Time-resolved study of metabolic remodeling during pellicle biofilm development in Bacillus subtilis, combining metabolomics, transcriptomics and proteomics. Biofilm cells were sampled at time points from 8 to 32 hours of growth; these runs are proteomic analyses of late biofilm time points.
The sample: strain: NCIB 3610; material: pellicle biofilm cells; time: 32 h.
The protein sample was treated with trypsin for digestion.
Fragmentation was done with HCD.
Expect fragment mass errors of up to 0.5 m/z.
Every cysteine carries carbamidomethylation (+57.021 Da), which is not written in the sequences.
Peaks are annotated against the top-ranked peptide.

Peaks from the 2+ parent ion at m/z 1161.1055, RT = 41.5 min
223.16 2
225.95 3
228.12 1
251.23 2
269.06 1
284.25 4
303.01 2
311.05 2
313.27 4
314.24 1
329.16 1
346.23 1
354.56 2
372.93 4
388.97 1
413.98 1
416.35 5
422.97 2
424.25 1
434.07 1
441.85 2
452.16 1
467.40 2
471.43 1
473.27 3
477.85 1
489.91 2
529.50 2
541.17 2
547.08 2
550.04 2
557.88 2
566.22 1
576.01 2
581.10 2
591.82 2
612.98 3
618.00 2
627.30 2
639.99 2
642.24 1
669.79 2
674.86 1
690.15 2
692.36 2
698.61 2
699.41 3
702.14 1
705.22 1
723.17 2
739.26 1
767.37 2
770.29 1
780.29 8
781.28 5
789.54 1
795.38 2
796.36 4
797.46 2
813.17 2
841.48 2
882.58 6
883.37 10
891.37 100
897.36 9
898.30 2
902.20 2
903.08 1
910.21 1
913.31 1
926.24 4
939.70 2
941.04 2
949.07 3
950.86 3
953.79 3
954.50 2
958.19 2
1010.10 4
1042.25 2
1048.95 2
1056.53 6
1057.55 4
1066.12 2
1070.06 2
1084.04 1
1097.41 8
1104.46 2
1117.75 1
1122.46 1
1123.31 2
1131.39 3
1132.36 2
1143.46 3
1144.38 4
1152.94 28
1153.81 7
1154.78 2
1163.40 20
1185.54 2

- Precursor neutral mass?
  Multiplying (m/z − 1.00728) by 2 gives a neutral mass of 2320.196 Da.

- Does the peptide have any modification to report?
  No, none.

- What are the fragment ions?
  y4 (416.35); y8 (780.29); y10 +FE (1056.53); y15 2+ (841.48); b3 +AQL (313.27); b5 +ID (541.17); b7 +VR (796.36); y16 2+ or y9-H2O (891.37); a8 or b16 2+ (897.36); precursor-NH3 2+ (1152.94); y8 13C (781.28); b7 13C (797.46); y10 13C (1057.55)

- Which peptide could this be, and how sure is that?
  AQLIDVREPNEFEGGHILGAR
Est. probability: 99%
Other possibilities: -

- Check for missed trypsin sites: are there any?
  The missed-cleavage count is 1, with no cut after R7.

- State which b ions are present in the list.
  b3, b5 and b7.

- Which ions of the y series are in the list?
  y4, y8, y10 and y15.